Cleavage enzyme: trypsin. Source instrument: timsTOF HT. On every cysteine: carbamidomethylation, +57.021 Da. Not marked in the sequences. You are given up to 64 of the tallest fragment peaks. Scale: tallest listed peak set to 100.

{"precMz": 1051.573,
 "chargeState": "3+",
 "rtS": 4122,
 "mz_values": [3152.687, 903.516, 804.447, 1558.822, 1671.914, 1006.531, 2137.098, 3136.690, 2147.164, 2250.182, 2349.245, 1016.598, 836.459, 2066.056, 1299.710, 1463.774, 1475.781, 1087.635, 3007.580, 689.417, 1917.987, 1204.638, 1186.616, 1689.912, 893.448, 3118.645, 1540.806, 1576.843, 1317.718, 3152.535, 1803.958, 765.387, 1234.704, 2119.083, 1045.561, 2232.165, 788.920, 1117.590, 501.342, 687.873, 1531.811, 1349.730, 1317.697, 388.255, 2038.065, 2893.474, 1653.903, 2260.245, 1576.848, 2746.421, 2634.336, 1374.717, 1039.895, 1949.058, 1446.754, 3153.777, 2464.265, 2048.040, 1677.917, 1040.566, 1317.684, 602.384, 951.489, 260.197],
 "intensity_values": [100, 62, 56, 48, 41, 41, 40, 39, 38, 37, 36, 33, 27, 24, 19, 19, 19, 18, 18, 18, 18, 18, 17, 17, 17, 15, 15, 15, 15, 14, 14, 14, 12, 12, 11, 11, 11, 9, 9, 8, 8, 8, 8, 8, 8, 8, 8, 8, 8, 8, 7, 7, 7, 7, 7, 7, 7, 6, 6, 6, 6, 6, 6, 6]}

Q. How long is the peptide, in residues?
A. Number of residues: 30.

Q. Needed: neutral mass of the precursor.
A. Evaluating 3 × (m/z − 1.00728) gives 3151.697 Da.

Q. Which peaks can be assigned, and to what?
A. y2+ +IK (260.197) | y3+ +Q (388.255) | y4+ +L (501.342) | y5+ +T (602.384) | y6+ +S (689.417) | y7+ +D (804.447) | y8+ +V (903.516) | y9+ +L (1016.598) | y10+ +A (1087.635) | y11+ +F (1234.704) | y12+ +D (1349.730) | y13+ +N (1463.774) | y14+ +I (1576.848) | y15+ +T (1677.917) | y18+ +IGT (1949.058) | y20+ +PT (2147.164) | y21+ +L (2260.245) | b7+ (765.387) | b9+ +GA (893.448) | b10+ +L (1006.531) | b12+ +PT (1204.638) | b13+ +I (1317.718) | b14++ +G (687.873) | b15+ +T (1475.781) | b16+ +T (1576.843) | b16++ (788.920) | b17+ +I (1689.912) | b18+ +N (1803.958) | b20+ +DF (2066.056) | b21+ +A (2137.098) | b22+ +L (2250.182) | b23+ +V (2349.245) | b24+ +D (2464.265) | b28+ (2893.474) | y13-NH3+ (1446.754) | b12-H2O+ (1186.616) | b13-H2O+ (1299.710) | b16-H2O+ (1558.822) | b17-H2O+ (1671.914) | b17-H2O++ (836.459) | b19-NH3++ (951.489) | b20-H2O+ (2048.040) | b21-H2O+ (2119.083) | b22-H2O+ (2232.165) | b26-H2O+ (2634.336) | b26-H2O++ (1317.684) | a20+ (2038.065) | p-H2O+++ (1045.561) | p+ (3152.687)

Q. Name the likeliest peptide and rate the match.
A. GNEIHTIGALPTIGTTINDFALVDSTLQIK (confidence 0.99)

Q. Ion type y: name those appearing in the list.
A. y2, y3, y4, y5, y6, y7, y8, y9, y10, y11, y12, y13, y14, y15, y18, y20 and y21.

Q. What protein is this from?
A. Thiol peroxidase (tpx, A0A3M7LAJ6), residues 9 to 38.